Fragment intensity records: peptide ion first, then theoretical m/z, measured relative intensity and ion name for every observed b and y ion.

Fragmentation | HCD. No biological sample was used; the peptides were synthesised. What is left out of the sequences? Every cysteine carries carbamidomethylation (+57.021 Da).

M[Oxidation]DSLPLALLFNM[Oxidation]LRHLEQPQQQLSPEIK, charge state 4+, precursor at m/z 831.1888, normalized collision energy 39
147.113 | 20 [y1]
260.197 | 35 [y2]
263.070 | 100 [b2]
350.102 | 45 [b3]
389.239 | 3 [y3]
463.186 | 3 [b4]
486.292 | 60 [y4]
573.324 | 30 [y5]
584.322 | 7 [y10++]
686.408 | 13 [y6]
744.360 | 6 [b7]
814.467 | 6 [y7]
857.444 | 2 [b8]
942.525 | 8 [y8]
972.537 | 2 [y16++]
1070.584 | 3 [y9]
1167.637 | 12 [y10]

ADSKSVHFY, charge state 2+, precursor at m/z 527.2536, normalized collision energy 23
182.081 | 14 [y1]
187.071 | 6 [b2]
274.103 | 2 [b3]
329.150 | 33 [y2]
363.182 | 24 [b7++]
390.706 | 2 [y6++]
402.198 | 1 [b4]
434.222 | 100 [y7++]
436.717 | 48 [b8++]
466.208 | 7 [y3]
489.230 | 2 [b5]
491.735 | 11 [y8++]
565.277 | 2 [y4]
588.299 | 3 [b6]
652.309 | 13 [y5]
725.358 | 32 [b7]
780.404 | 3 [y6]
867.436 | 8 [y7]
872.426 | 2 [b8]
982.463 | 1 [y8]

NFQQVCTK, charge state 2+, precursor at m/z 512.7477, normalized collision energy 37
147.113 | 42 [y1]
248.160 | 36 [y2]
262.119 | 23 [b2]
390.177 | 19 [b3]
408.191 | 100 [y3]
507.260 | 58 [y4]
518.236 | 8 [b4]
617.304 | 23 [b5]
635.318 | 30 [y5]
763.377 | 36 [y6]

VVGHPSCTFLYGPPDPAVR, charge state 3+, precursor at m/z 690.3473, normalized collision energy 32
175.119 | 15 [y1]
327.682 | 6 [y6++]
369.174 | 4 [b7++]
376.208 | 72 [y7++]
393.224 | 10 [b4]
442.277 | 100 [y4]
557.304 | 7 [y5]
577.309 | 6 [b6]
654.357 | 46 [y6]
751.410 | 51 [y7]
808.431 | 62 [y8]
838.388 | 12 [b8]
971.495 | 41 [y9]
985.456 | 27 [b9]
1084.579 | 7 [y10]
1098.540 | 26 [b10]
1261.603 | 6 [b11]

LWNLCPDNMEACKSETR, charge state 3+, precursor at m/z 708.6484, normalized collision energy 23
175.119 | 1 [y1]
276.167 | 3 [y2]
300.171 | 34 [b2]
414.214 | 21 [b3]
426.206 | 1 [y7++]
490.727 | 1 [y8++]
492.241 | 1 [y4]
527.298 | 9 [b4]
613.269 | 2 [y10++]
620.336 | 1 [y5]
670.782 | 1 [y11++]
687.328 | 8 [b5]
719.308 | 61 [y12++]
780.367 | 1 [y6]
799.324 | 62 [y13++]
851.404 | 1 [y7]
855.866 | 30 [y14++]
912.887 | 100 [y15++]
980.447 | 1 [y8]
1005.927 | 4 [y16++]
1437.610 | 2 [y12]

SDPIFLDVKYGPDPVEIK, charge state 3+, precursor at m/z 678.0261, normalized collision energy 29
147.113 | 16 [y1]
203.066 | 13 [b2]
260.197 | 19 [y2]
300.119 | 12 [b3]
389.239 | 2 [y3]
399.224 | 5 [y7++]
413.203 | 3 [b4]
560.271 | 5 [b5]
573.314 | 10 [y10++]
585.361 | 34 [y5]
622.848 | 21 [y11++]
673.356 | 4 [b6]
680.361 | 21 [y12++]
736.903 | 30 [y13++]
797.440 | 10 [y7]
810.438 | 100 [y14++]
854.462 | 27 [y8]
866.980 | 23 [y15++]
886.941 | 5 [b16++]
915.506 | 41 [y16++]
1017.525 | 27 [y9]
1145.620 | 8 [y10]
1359.715 | 3 [y12]

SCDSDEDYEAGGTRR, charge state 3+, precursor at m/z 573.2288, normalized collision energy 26
175.119 | 1 [y1]
248.070 | 16 [b2]
273.659 | 1 [y5++]
309.178 | 1 [y6++]
363.097 | 4 [b3]
373.699 | 1 [y7++]
450.129 | 1 [b4]
455.230 | 5 [y8++]
489.289 | 1 [y4]
512.744 | 3 [y9++]
565.156 | 1 [b5]
577.265 | 8 [y10++]
617.348 | 1 [y6]
634.779 | 8 [y11++]
678.295 | 29 [y12++]
735.808 | 100 [y13++]
809.225 | 1 [b7]
815.824 | 3 [y14++]

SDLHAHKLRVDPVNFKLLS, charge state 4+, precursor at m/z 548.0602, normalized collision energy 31
106.050 | 15 [y1]
110.071 | 4 [imm(H)]
203.066 | 10 [b2]
219.134 | 7 [y2]
304.194 | 1 [y5++]
316.150 | 1 [b3]
331.156 | 2 [b6++]
332.218 | 1 [y3]
361.216 | 1 [y6++]
395.204 | 4 [b7++]
410.750 | 3 [y7++]
424.898 | 100 [b11+++]
451.746 | 1 [b8++]
453.209 | 6 [b4]
457.249 | 45 [b12+++]
459.276 | 2 [y8++]
460.313 | 9 [y4]
490.272 | 6 [b13+++]
510.312 | 1 [y13+++]
524.246 | 6 [b5]
528.286 | 8 [b14+++]
529.796 | 2 [b9++]
555.998 | 1 [y14+++]
566.324 | 1 [y10++]
579.331 | 2 [b10++]
579.677 | 1 [y15+++]
607.381 | 10 [y5]
620.008 | 2 [b16+++]
625.363 | 2 [y16+++]
636.844 | 41 [b11++]
657.702 | 13 [b17+++]
661.305 | 3 [b6]
663.058 | 3 [y17+++]
685.370 | 49 [b12++]
695.397 | 4 [b18+++]
700.917 | 1 [y12++]
701.401 | 3 [y18+++]
721.424 | 25 [y6]
734.905 | 15 [b13++]
789.400 | 1 [b7]
791.926 | 11 [b14++]
820.493 | 2 [y7]
865.460 | 8 [b15++]
917.545 | 7 [y8]
929.508 | 3 [b16++]
986.050 | 1 [b17++]
1272.681 | 1 [b11]